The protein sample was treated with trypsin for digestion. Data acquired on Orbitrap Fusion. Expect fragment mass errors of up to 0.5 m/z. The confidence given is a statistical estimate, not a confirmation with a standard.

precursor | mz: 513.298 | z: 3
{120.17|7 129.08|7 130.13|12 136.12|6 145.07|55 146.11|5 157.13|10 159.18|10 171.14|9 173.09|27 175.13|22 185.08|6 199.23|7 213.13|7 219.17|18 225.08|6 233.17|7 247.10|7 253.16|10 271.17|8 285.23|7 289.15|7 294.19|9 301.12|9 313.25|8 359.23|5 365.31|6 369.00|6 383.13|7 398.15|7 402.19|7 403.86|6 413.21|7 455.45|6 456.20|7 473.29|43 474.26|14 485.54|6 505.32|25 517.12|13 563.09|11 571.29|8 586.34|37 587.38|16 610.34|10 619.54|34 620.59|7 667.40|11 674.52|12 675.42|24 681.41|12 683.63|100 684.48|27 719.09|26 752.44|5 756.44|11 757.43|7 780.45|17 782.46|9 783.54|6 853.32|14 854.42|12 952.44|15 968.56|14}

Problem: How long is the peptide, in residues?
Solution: Peptide length = 14 residues.

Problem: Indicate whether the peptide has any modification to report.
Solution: No reportable modification.

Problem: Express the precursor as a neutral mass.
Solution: 1536.872 Da, i.e. (m/z − 1.00728) × 3.

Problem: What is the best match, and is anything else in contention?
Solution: {"TAQLRPDAVLANLR": "99%"}

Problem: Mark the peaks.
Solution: 683.63 = y12++ | 145.07 = a2+ | 473.29 = y4+ | 586.34 = y5+ | 619.54 = y11++ | 173.09 = b2+ | 719.09 = y13++ | 175.13 = y1+ | 587.38 = y5+ isotope | 952.44 = b9+ | 853.32 = b8+ | 968.56 = y9+ | 474.26 = y4+ isotope | 756.44 = y7+ | 667.40 = b6+ | 563.09 = y10++ | 157.13 = y1-H2O+ | 610.34 = y11-H2O++ | 301.12 = b3+ | 782.46 = b7+ | 271.17 = y2-NH3+ | 402.19 = y3+ | 757.43 = y7+ isotope | 783.54 = b7+ isotope

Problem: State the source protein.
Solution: Medium/long-chain-fatty-acid--[acyl-carrier-protein] ligase MbtM (mbtM, A0QUA1), residues 169 to 182.